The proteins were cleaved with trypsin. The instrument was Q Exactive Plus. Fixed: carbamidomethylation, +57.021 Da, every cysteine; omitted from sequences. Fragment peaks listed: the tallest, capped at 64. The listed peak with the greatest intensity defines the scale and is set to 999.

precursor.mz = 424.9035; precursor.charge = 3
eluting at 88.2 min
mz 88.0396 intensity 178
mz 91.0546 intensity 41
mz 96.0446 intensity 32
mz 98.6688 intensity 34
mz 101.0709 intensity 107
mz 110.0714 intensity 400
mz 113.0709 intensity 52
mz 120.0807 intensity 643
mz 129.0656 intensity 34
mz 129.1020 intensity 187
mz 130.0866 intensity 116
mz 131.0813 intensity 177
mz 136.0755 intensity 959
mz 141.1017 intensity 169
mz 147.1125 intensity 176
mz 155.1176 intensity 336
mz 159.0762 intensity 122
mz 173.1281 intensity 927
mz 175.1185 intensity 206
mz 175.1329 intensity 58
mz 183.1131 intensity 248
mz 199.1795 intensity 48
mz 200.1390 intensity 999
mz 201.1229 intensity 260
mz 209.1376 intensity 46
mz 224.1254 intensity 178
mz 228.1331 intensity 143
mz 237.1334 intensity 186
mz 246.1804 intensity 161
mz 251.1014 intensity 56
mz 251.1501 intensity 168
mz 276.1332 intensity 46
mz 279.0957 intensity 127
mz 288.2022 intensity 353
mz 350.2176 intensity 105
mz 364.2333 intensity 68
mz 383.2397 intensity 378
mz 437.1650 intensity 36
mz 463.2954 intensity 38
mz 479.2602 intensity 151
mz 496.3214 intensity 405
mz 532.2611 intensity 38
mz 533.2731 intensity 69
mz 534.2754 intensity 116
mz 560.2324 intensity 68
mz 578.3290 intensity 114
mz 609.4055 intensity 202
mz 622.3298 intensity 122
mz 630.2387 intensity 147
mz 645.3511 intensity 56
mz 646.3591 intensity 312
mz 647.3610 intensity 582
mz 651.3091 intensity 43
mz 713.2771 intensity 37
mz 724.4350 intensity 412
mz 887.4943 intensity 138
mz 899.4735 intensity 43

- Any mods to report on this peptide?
  No, there is none to report.

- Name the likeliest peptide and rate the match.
  NIGTYDIIHVK, almost certain, 99%

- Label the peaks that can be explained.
  88.0396,immonium D
110.0714,immonium H
129.1020,y1-H2O
130.0866,y1-NH3
136.0755,immonium Y
147.1125,y1
200.1390,a2
228.1331,b2
246.1804,y2
350.2176,int. IHV
364.2333,int. IIH
383.2397,y3
437.1650,int. GTYD
479.2602,int. DIIH
496.3214,y4
609.4055,y5
724.4350,y6
887.4943,y7

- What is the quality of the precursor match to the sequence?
  Calculation gives m/z 424.9031, hence an error of +1.0 ppm.

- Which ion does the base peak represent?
  m/z 200.1390, ion a2, the first 2 residues (NI), charge 1+, minus CO.

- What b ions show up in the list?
  b2.

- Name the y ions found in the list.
  y1, y2, y3, y4, y5, y6 and y7.